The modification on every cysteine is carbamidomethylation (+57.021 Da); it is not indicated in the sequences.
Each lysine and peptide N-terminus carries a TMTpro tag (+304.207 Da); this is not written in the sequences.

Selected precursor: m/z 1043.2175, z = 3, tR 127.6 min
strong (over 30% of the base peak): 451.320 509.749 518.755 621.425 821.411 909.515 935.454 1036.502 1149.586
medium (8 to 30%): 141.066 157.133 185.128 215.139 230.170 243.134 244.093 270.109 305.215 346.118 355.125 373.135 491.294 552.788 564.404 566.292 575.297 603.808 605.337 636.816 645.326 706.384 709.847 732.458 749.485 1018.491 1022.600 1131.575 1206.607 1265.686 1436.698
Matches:
1. WNTDNTLGTEIAIEDQICQGLK 99%
Mods: only the fixed ones | Calculated monoisotopic mass: 3126.6153 Da | Intensity explained: 72% | Bond coverage: 16 of 21 | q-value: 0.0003 | From protein: Non-selective voltage-gated ion channel VDAC2 (VDAC2, P45880) | Residues: 86-107 | Species: Homo sapiens | Measured neutral mass: 3126.631 Da | Order not fixed by the main ion series: T9-E10, I11-E14, D15-Q16
Identified fragments: 451.320 (y1) | 564.404 (y2) | 621.425 (y3) | 749.485 (y4) | 909.515 (y5) | 1022.600 (y6) | 1265.686 (y8) | 491.294 (b1) | 605.337 (b2) | 706.384 (b3) | 821.411 (b4) | 935.454 (b5) | 1036.502 (b6) | 1149.586 (b7) | 1206.607 (b8) | 1436.698 (b10) | 732.458 (y4-NH3) | 1018.491 (b6-H2O) | 1131.575 (b7-H2O) | 157.133 (internal-IA-CO) | 185.128 (internal-IA) | 215.139 (internal-TL) | 243.134 (internal-EI) | 244.093 (internal-DQ) | 346.118 (internal-CQG) | 355.125 (internal-EDQ-H2O) | 373.135 (internal-EDQ) | 305.215 (cleaved tag)

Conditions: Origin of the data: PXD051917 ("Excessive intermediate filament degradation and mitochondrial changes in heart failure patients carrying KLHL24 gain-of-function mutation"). Sampled organism(s): Homo sapiens. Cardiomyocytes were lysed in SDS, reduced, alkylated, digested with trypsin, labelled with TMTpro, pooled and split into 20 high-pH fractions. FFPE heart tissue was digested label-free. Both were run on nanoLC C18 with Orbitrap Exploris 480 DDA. The proteins were cleaved with trypsin. The instrument in this experiment was Orbitrap Exploris 480; ions were fragmented by HCD.